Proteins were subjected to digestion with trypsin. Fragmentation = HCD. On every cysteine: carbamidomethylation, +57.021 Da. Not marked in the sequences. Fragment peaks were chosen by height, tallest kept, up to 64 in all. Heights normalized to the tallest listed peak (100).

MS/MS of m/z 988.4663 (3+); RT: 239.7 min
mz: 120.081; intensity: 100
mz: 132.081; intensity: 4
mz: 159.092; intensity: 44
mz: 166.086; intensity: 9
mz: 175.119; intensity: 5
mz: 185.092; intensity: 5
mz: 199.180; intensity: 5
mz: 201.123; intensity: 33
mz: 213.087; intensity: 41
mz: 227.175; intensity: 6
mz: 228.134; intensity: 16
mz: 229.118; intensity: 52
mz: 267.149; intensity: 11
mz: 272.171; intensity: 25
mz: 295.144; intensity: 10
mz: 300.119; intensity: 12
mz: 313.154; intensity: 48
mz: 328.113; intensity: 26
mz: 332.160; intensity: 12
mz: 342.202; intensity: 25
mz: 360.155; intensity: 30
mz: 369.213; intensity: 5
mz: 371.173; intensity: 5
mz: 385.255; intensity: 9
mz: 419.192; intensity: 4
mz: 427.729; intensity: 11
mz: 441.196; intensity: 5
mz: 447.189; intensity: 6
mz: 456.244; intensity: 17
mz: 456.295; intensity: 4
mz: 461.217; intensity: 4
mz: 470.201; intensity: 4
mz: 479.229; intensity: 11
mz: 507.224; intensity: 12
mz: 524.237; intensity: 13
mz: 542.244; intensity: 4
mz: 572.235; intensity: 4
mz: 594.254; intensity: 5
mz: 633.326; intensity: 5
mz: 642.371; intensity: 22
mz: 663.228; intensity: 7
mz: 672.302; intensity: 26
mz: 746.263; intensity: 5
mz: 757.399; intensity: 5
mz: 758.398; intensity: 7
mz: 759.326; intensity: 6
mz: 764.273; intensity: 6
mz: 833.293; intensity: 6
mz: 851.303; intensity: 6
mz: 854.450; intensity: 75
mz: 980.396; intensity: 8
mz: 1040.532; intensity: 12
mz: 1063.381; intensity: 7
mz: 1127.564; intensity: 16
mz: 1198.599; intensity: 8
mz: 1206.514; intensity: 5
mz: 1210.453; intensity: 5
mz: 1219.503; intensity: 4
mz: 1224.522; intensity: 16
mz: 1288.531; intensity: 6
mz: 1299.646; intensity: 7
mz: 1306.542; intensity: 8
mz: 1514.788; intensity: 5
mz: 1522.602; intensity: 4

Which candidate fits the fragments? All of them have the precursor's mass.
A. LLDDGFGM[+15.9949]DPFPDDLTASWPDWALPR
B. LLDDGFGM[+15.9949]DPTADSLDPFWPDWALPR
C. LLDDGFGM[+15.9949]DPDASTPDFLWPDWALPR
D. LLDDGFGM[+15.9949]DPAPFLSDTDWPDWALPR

LLDDGFGM[+15.9949]DPFPDDLTASWPDWALPR, labeled A. How many b and y ions does each candidate match? 16 for A, 12 for B, 12 for C and 12 for D.

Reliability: probable, 90%
Assigned peaks: 120.081 Imm-F, 159.092 Imm-W, 175.119 y1, 185.092 internal DP-CO, 199.180 a2, 213.087 internal DP, 227.175 b2, 272.171 y2, 328.113 internal PDD, 342.202 b3, 360.155 internal DPF, 371.173 internal SWP, 385.255 y3, 427.729 y7^2+, 441.196 internal PDDL, 456.295 y4, 470.201 internal PDWA, 542.244 internal PDDLT, 572.235 internal PFPDD, 642.371 y5, 757.399 y6, 854.450 y7, 980.396 b9, 1040.532 y8, 1127.564 y9, 1198.599 y10, 1206.514 b11-H2O, 1224.522 b11, 1299.646 y11
Likely co-fragmented peptide: DILNPDSSM[+15.9949]ETSPDFFF (2+), giving 166.086 y1, 229.118 b2, 313.154 y2, 456.244 b4, 672.302 y5, 1306.542 b12, 1522.602 y13